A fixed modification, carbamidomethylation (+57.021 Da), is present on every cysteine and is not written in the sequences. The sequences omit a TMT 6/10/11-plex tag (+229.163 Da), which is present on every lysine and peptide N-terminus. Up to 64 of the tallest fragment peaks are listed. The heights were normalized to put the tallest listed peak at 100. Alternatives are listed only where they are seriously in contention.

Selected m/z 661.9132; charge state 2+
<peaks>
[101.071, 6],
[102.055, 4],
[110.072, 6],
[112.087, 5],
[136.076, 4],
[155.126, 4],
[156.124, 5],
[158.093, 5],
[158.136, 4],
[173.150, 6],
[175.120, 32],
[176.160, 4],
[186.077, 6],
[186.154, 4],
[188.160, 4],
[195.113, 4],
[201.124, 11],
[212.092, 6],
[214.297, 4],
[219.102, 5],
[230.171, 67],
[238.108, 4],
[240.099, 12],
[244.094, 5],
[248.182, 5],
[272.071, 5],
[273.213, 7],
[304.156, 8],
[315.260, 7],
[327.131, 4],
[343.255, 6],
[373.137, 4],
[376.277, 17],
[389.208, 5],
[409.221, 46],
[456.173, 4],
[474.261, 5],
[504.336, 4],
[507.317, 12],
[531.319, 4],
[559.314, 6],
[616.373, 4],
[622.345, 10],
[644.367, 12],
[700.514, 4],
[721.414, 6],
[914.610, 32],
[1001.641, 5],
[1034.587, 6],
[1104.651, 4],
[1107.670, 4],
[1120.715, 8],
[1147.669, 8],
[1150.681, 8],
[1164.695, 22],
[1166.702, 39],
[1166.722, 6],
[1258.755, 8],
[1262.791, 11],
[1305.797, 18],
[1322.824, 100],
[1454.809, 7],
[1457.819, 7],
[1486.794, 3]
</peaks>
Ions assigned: 175.120 = y(1) +R, 409.221 = y(3) +SF, 343.255 = b(1) +L, 700.514 = b(2) +K, 914.610 = b(4) +VD, 1001.641 = b(5) +S, 158.093 = y(1)-NH3, 315.260 = a(1), 1322.824 = prec, 112.087 = imm R-NH3, 230.171 = intact tag
Sequence: LKVDSFR
Probability: 95%
Mods: only the fixed ones; Elemental formula: C55[13C]8H105N13[15N]2O15; Precursor mass error: -0.4 ppm; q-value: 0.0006; Taxon: Homo sapiens; Neutral mass: 1321.812 Da; Order not shown by the fragments: V3-D4

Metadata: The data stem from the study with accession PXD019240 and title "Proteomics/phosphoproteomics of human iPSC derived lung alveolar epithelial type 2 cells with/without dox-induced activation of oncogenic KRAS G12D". Origin (species): Homo sapiens. Digested with trypsin. Spectra from Q Exactive HF-X. Note that fragments of known charge are reported as if singly charged.